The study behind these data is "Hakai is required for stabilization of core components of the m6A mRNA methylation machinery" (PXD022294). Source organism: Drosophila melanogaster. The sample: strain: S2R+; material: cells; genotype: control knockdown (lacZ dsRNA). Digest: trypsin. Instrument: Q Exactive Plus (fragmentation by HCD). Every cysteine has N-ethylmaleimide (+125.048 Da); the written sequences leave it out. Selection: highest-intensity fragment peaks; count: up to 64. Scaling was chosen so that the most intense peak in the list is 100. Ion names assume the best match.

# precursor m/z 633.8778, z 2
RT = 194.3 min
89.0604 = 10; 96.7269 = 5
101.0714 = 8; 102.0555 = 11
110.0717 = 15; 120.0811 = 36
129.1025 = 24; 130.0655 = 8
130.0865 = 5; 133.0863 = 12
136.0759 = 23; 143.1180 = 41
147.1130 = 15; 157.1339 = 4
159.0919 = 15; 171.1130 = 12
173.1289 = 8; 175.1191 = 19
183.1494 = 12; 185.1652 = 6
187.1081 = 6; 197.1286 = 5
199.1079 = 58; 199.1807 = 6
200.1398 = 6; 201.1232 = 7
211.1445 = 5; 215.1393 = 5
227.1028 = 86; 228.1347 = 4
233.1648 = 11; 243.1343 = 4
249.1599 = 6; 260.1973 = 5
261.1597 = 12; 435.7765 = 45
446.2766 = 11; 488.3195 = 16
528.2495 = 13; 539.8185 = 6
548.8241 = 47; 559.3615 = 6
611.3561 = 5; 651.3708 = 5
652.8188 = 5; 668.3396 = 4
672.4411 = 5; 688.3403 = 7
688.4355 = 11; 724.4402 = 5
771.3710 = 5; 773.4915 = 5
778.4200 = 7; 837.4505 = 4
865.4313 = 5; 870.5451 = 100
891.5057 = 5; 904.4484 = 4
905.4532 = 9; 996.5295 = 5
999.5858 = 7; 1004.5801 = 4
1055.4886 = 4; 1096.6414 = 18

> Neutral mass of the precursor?
(m/z − 1.00728) × 2 = 1265.741 Da.

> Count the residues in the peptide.
It has 11 residues.

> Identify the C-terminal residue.
K = lysine.

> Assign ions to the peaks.
147.11 → y_1 +K
260.20 → y_2 +I
446.28 → y_3 +W
559.36 → y_4 +I
672.44 → y_5 +L
773.49 → y_6 +T
870.55 → y_7 +P
435.78 → y_7 2+
999.59 → y_8 +E
1096.64 → y_9 +P
548.82 → y_9 2+
171.11 → b_2 +GI
129.10 → y_1-H2O
130.09 → y_1-NH3
539.82 → y_9-H2O 2+
143.12 → a_2
611.36 → int PTLIW
651.37 → int PEPTLI
724.44 → int PTLIWI
102.06 → imm. E
159.09 → imm. W

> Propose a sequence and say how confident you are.
#1 GIPEPTLIWIK (confident)

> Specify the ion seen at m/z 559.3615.
The identity of the m/z 559.3615 peak is y_4: the last 4 residues (IWIK), charge 1+.